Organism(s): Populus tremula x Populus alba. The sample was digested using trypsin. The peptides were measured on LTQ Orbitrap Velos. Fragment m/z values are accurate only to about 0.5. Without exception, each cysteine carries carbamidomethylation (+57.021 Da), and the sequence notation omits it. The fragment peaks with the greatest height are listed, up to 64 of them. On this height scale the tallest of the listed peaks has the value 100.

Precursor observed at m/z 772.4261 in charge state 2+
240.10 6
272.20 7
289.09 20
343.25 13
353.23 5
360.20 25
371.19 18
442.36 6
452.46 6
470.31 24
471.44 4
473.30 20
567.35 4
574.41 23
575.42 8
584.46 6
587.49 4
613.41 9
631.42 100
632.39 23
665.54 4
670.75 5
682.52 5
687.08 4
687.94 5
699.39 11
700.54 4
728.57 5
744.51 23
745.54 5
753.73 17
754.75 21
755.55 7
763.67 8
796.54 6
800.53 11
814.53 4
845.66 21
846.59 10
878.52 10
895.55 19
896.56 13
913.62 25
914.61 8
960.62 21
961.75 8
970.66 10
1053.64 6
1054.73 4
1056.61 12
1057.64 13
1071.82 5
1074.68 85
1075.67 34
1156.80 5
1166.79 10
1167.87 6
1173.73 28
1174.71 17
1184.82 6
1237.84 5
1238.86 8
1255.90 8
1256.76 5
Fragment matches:
240.10,b3-H2O
272.20,y3-NH3
289.09,y3
343.25,y4-NH3 or a4
353.23,b4-H2O
360.20,y4
371.19,b4
442.36,a5
452.46,b5-H2O
470.31,b5
471.44,b5 isotope
473.30,y5
567.35,b6-NH3
574.41,y6
575.42,y6 isotope
584.46,b6
587.49,y12²⁺
613.41,y7-H2O
631.42,y7
632.39,y7 isotope
682.52,b7-NH3
699.39,b7
700.54,b7 isotope
744.51,y8
745.54,y8 isotope
763.67,precursor-H2O²⁺
800.53,b8
845.66,y9
846.59,y9 isotope
895.55,b9-H2O
913.62,b9
914.61,b9 isotope
960.62,y10
961.75,y10 isotope
970.66,b10
1053.64,b11-H2O
1056.61,y11-H2O
1057.64,y11-NH3
1074.68,y11
1075.67,y11 isotope
1166.79,b12-H2O
1167.87,b12-H2O isotope
1173.73,y12
1174.71,y12 isotope
1184.82,b12
1237.84,b13-H2O
1255.90,b13
1256.76,b13 isotope
Candidates, best first:
- VSALVNDTIGTLAGGR | 99%
Modified residues: none | Elemental formula: C65H114N20O23 | Theoretical neutral mass: 1542.8366 Da | Error: +0.7 ppm | Matched intensity: 86% | Cleavages seen: 10 of 15 | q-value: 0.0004 | Neutral mass: 1542.838 Da